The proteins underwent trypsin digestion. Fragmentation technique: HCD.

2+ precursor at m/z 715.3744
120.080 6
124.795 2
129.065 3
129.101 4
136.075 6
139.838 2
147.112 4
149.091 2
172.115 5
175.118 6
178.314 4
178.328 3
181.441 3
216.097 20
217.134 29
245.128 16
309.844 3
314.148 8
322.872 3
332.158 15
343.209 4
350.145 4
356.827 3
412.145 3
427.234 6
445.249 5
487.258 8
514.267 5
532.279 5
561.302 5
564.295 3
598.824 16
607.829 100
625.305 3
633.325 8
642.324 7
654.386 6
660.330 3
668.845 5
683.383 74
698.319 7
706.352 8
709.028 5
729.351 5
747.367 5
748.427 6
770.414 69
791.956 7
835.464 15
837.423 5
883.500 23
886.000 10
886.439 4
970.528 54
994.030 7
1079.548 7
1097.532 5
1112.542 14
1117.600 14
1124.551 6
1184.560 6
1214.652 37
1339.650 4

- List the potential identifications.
  TNPFSLSPVGSPAR (99%)

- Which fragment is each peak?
  m/z 120.08: imm. F
m/z 175.12: y1
m/z 216.10: b2
m/z 217.13: PF-CO internal
m/z 245.13: PF internal
m/z 314.15: PFS-H2O internal
m/z 332.16: PFS internal
m/z 343.21: y3
m/z 487.26: y5
m/z 532.28: PFSLS internal
m/z 598.82: y12-H2O^2+
m/z 607.83: y12^2+
m/z 642.32: b6-H2O
m/z 660.33: b6
m/z 683.38: y7
m/z 729.35: b7-H2O
m/z 747.37: b7
m/z 770.41: y8
m/z 883.50: y9
m/z 970.53: y10
m/z 1117.60: y11
m/z 1214.65: y12

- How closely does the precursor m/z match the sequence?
  The deviation from the calculated m/z of 715.3753 is -1.3 ppm.